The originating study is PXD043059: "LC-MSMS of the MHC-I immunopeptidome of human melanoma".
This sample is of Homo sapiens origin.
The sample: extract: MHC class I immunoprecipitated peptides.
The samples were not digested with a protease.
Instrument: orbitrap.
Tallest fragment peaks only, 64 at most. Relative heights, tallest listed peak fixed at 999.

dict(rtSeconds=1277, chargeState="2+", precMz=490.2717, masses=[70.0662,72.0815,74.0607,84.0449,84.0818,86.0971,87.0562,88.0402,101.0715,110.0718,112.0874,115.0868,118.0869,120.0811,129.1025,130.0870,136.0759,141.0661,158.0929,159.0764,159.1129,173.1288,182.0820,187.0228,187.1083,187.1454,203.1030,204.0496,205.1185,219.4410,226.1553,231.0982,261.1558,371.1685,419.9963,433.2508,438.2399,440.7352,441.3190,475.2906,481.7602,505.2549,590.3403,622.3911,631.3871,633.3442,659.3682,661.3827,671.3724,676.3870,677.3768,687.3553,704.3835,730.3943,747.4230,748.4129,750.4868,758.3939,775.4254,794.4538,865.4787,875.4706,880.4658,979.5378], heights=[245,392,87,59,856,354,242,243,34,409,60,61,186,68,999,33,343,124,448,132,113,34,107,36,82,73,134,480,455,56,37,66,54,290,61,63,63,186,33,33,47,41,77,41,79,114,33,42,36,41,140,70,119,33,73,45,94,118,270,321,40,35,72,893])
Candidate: NAYRKAASV
Probability: 99%
Modified residues: none
Theoretical neutral mass: 978.5247 Da
Cleavages seen: 8 of 8
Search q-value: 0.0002
Species: Homo sapiens
Observed mass: 978.529 Da
Order not shown by the fragments: none
What each peak is: 72.0815 [Imm-V] | 84.0818 [Imm-K-NH3] | 87.0562 [a1] | 112.0874 [Imm-R-NH3] | 118.0869 [y1] | 136.0759 [Imm-Y] | 158.0929 [a2] | 187.1083 [y2-H2O] | 205.1185 [y2] | 433.2508 [y8^2] | 475.2906 [y5] | 481.7602 [p-NH3^2] | 505.2549 [b4] | 631.3871 [y6] | 633.3442 [b5] | 676.3870 [a6] | 687.3553 [b6-NH3] | 704.3835 [b6] | 747.4230 [a7] | 758.3939 [b7-NH3] | 775.4254 [b7] | 794.4538 [y7] | 865.4787 [y8] | 979.5378 [p]